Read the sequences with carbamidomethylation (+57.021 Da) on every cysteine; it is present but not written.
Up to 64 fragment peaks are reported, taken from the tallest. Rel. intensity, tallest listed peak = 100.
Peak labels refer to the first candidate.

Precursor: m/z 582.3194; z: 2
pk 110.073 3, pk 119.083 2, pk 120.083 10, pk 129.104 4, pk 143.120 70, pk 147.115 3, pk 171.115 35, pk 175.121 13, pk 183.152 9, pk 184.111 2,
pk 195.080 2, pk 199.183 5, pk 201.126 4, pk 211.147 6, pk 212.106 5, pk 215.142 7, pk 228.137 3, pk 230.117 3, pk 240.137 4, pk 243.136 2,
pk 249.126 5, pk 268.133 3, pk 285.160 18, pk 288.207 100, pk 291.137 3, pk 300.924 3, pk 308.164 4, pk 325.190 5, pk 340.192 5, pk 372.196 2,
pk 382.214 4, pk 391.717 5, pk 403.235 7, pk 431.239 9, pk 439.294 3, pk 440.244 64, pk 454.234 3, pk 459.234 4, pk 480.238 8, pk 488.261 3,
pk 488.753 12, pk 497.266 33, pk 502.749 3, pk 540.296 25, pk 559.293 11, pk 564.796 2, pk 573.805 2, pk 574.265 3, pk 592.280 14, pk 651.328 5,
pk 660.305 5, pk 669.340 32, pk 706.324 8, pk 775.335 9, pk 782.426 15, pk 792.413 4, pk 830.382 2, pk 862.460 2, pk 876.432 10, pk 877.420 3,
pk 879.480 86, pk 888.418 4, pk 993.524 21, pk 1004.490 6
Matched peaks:
immonium H	110.073
a2	143.120
b2	171.115
y1	175.121
internal PL-CO	183.152
internal NP-CO	184.111
internal PL	211.147
internal NP	212.106
internal LE-CO	215.142
internal IN	228.137
internal LE	243.136
b3-NH3	268.133
b3	285.160
y2	288.207
internal INP	325.190
internal PLE	340.192
b4	382.214
y6(2+)	391.717
y3	403.235
y7-H2O(2+)	431.239
y7(2+)	440.244
internal NPLE	454.234
y8-H2O(2+)	488.261
y8-NH3(2+)	488.753
y8(2+)	497.266
y4	540.296
parent-NH3(2+)	573.805
internal PLEHD	592.280
y5-H2O	651.328
y5	669.340
y6	782.426
y7-NH3	862.460
b8	876.432
y7	879.480
y8	993.524
Candidate: GINPLEHDIR, probability 99%
PTMs: none
Precursor error: +12.7 ppm
Explained intensity: 83%
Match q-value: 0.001
Protein match: Glycine--tRNA ligase alpha subunit (glyQ, A0AAW9JWU7)
Residues: 104-113
Protein's organism: Carnobacterium maltaromaticum
Measured neutral mass: 1162.624 Da
Peptide ends: one end was not made by the enzyme

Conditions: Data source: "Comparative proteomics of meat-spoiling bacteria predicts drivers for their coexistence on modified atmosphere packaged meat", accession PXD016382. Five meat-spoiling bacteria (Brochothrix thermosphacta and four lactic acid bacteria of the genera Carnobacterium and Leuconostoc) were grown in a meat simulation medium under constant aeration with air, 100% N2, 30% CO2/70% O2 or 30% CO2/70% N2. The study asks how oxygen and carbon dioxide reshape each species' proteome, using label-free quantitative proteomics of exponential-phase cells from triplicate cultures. The sample: material: bacterial cells; medium: meat simulation medium; time: exponential growth phase. Enzymatic digestion was performed using trypsin. Instrument and fragmentation method: Q Exactive HF-X, HCD.